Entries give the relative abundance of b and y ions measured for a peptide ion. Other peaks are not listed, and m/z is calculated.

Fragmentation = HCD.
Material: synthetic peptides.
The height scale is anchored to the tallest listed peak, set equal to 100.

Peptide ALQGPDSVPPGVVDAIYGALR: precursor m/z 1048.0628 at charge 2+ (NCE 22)
1327.737	100.0% "y13"
768.389	52.0% "b8"
891.973	9.0% "y18++"
956.002	7.0% "y19++"
664.372	6.0% "y13++"
863.462	4.0% "y17++"
669.320	3.0% "b7"
1426.805	3.0% "y14"
416.262	2.0% "y4"
579.325	2.0% "y5"
582.288	2.0% "b6"
977.541	2.0% "y9"
1230.684	2.0% "y12"

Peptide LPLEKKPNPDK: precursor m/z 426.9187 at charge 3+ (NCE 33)
534.806	100.0% "y9++"
583.332	90.7% "y10++"
570.288	88.9% "y5"
359.193	57.4% "y3"
211.144	51.9% "b2"
698.383	40.7% "y6"
413.743	35.2% "y7++"
478.264	33.3% "y8++"
147.113	31.5% "y1"
826.478	31.5% "y7"
955.521	31.5% "y8"
285.648	14.8% "y5++"
262.140	11.1% "y2"
1068.605	11.1% "y9"
473.235	9.3% "y4"
349.695	5.6% "y6++"
453.271	3.7% "b4"

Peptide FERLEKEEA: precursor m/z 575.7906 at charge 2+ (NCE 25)
531.267	100.0% "b8++"
932.484	35.0% "b7"
803.441	33.0% "b6"
466.745	24.0% "b7++"
675.346	23.0% "b5"
219.098	9.0% "y2"
476.235	9.0% "y4"
437.735	8.0% "y7++"
874.463	6.0% "y7"
348.140	5.0% "y3"
546.303	5.0% "b4"
277.118	4.0% "b2"
402.224	4.0% "b6++"
433.219	4.0% "b3"
502.256	3.0% "y8++"

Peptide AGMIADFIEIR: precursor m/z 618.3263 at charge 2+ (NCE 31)
863.462	100.0% "y7"
792.425	42.0% "y6"
260.106	33.0% "b3"
976.546	26.0% "y8"
677.398	22.0% "y5"
288.203	10.0% "y2"
530.330	10.0% "y4"
417.246	9.0% "y3"
373.190	7.0% "b4"
175.119	6.0% "y1"
444.228	2.0% "b5"
488.777	1.0% "y8++"
706.323	1.0% "b7"
1107.587	1.0% "y9"
1164.608	1.0% "y10"

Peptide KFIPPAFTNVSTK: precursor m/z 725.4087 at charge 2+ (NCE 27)
1061.563	100.0% "y10"
531.285	43.0% "y10++"
389.255	41.0% "b3"
964.510	13.0% "y9"
1174.647	10.0% "y11"
1321.715	7.0% "y12"
276.171	6.0% "b2"
587.827	4.0% "y11++"
482.759	3.0% "y9++"
486.307	3.0% "b4"
147.113	2.0% "y1"
335.193	2.0% "y3"
796.420	2.0% "y7"
867.457	2.0% "y8"
248.160	1.0% "y2"
649.352	1.0% "y6"
1115.625	1.0% "b10"

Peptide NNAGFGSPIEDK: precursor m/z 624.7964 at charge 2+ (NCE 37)
229.093	100.0% "b2"
601.319	87.0% "y5"
745.373	42.0% "y7"
300.130	38.0% "b3"
391.182	37.0% "y3"
262.140	32.0% "y2"
949.463	28.0% "y9"
688.351	16.0% "y6"
147.113	13.0% "y1"
892.441	13.0% "y8"
1020.500	11.0% "y10"
357.152	9.0% "b4"
504.266	7.0% "y4"

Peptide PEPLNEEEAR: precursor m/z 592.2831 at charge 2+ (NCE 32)
957.464	100.0% "y8"
479.235	59.0% "y8++"
747.327	35.0% "y6"
227.103	34.0% "b2"
860.411	15.0% "y7"
246.156	9.0% "y2"
504.241	8.0% "y4"
633.284	8.0% "y5"
175.119	5.0% "y1"
1086.506	5.0% "y9"
375.199	3.0% "y3"
324.155	2.0% "b3"
437.239	1.0% "b4"
543.757	1.0% "y9++"

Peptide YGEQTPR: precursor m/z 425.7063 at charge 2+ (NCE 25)
687.342	100.0% "y6"
501.278	40.0% "y4"
630.321	36.0% "y5"
221.092	33.0% "b2"
373.219	27.0% "y3"
272.172	24.0% "y2"
350.135	12.0% "b3"
315.664	4.0% "y5++"
478.193	4.0% "b4"
175.119	3.0% "y1"
579.241	2.0% "b5"
251.143	1.0% "y4++"
344.175	1.0% "y6++"

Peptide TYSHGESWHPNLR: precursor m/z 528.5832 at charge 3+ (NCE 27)
660.316	100.0% "y11++"
499.299	98.0% "y4"
548.270	33.0% "y9++"
616.800	30.0% "y10++"
543.225	20.0% "b9++"
265.118	17.0% "b2"
519.759	17.0% "y8++"
455.238	15.0% "y7++"
250.153	10.0% "y4++"
636.358	10.0% "y5"
909.469	10.0% "y7"
318.682	9.0% "y5++"
1038.512	8.0% "y8"
1095.533	7.0% "y9"
175.119	6.0% "y1"
741.847	6.0% "y12++"
948.385	6.0% "b8"
352.150	4.0% "b3"
489.209	3.0% "b4"
762.305	3.0% "b7"
402.246	2.0% "y3"
411.722	2.0% "y6++"
1085.443	1.0% "b9"

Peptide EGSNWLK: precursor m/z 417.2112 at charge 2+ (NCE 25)
147.113	100.0% "y1"
260.197	74.0% "y2"
446.276	55.0% "y3"
647.351	26.0% "y5"
560.319	23.0% "y4"
704.373	16.0% "y6"
324.179	12.0% "y5++"
352.690	5.0% "y6++"
187.071	3.0% "b2"

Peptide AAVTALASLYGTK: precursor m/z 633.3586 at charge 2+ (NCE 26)
1024.567	100.0% "y10"
852.483	95.0% "y8"
739.398	92.0% "y7"
923.520	68.0% "y9"
668.361	55.0% "y6"
242.150	29.0% "b3"
343.198	25.0% "b4"
414.235	25.0% "b5"
143.081	17.0% "b2"
305.182	16.0% "y3"
527.319	16.0% "b6"
468.245	15.0% "y4"
1123.636	12.0% "y11"
581.329	11.0% "y5"
562.322	8.0% "y11++"
598.356	7.0% "b7"
512.787	6.0% "y10++"
147.113	4.0% "y1"
248.160	3.0% "y2"
426.745	2.0% "y8++"
462.263	2.0% "y9++"
685.388	2.0% "b8"
961.535	1.0% "b10"

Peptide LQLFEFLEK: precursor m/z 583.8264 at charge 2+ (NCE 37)
242.150	100.0% "b2"
925.503	51.0% "y7"
536.308	47.0% "y4"
389.239	42.0% "y3"
812.419	39.0% "y6"
276.155	34.0% "y2"
665.350	26.0% "y5"
147.113	22.0% "y1"
355.234	11.0% "b3"
1053.562	3.0% "y8"
406.713	1.0% "y6++"
778.413	1.0% "b6"

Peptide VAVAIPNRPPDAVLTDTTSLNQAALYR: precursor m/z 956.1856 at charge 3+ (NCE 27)
1207.127	100.0% "y22++"
341.218	68.8% "b4"
454.302	40.0% "b5"
835.442	31.2% "y7"
270.181	27.5% "b3"
1035.558	27.5% "y9"
171.113	20.0% "b2"
451.266	17.5% "y3"
1136.606	17.5% "y10"
338.182	16.2% "y2"
948.526	16.2% "y8"
522.303	13.7% "y4"
593.341	13.7% "y5"
1299.188	12.5% "y24++"
175.119	11.2% "y1"
1237.654	11.2% "y11"
1300.737	11.2% "b13"
1453.728	11.2% "y13"
721.399	10.0% "y6"
1137.608	10.0% "b22++"
1263.669	10.0% "y23++"
1352.680	10.0% "y12"
650.872	7.5% "b13++"
1413.821	6.2% "b14"
601.338	5.0% "b12++"
821.499	5.0% "b8"
865.975	5.0% "b17++"
1130.632	3.8% "b11"
1158.601	3.8% "y21++"
1201.669	3.8% "b12"
1566.812	3.8% "y14"
707.414	2.5% "b14++"
757.938	2.5% "b15++"
1023.529	2.5% "y19++"
1173.127	2.5% "b23++"
1348.722	2.5% "y25++"
565.819	1.2% "b11++"
619.330	1.2% "y11++"
815.452	1.2% "b16++"
1629.896	1.2% "b16"
1736.918	1.2% "y16"

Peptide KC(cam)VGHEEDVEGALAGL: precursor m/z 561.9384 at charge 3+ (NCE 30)
656.285	100.0% "b12++"
189.123	43.0% "y2"
620.767	35.0% "b11++"
712.827	25.0% "b13++"
132.102	24.0% "y1"
260.160	10.0% "y3"
748.346	8.0% "b14++"
592.256	7.0% "b10++"
527.735	6.0% "b9++"
478.201	5.0% "b8++"
776.857	4.0% "b15++"
1311.563	3.0% "b12"
373.245	1.0% "y4"
582.282	1.0% "b5"
711.324	1.0% "b6"
955.394	1.0% "b8"
1054.462	1.0% "b9"
1183.505	1.0% "b10"